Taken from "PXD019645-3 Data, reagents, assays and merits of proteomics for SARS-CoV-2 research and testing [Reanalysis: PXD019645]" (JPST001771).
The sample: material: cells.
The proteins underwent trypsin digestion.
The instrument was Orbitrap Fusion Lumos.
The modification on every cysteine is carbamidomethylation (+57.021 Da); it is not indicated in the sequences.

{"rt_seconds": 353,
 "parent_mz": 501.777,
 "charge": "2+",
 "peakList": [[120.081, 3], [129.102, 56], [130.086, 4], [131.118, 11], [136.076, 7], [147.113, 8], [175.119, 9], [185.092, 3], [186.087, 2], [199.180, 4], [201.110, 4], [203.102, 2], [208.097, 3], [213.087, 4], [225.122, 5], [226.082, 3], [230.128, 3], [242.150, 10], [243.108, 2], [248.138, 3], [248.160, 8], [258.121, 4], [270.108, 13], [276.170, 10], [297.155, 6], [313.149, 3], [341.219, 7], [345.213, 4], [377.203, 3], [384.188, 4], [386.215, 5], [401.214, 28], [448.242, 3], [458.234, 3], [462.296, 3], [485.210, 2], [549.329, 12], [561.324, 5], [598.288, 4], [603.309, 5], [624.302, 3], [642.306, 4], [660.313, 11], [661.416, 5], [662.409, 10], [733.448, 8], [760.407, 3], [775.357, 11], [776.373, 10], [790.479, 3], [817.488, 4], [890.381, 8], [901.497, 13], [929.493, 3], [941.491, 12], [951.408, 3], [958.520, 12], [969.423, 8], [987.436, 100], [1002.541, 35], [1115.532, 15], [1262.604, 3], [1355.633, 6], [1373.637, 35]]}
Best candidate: NPEVTTITK
Est. probability: 0.90
PTMs: none; Formula: C43H75N11O16; Calculated monoisotopic mass: 1001.5393 Da; Matched intensity: 22%; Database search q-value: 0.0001
Annotated peaks: 147.113: y1, 248.160: y2, 462.296: y4, 662.409: y6, 642.306: b6, 129.102: y1-H2O, 130.086: y1-NH3, 624.302: b6-H2O, 313.149: a3, 1002.541: parent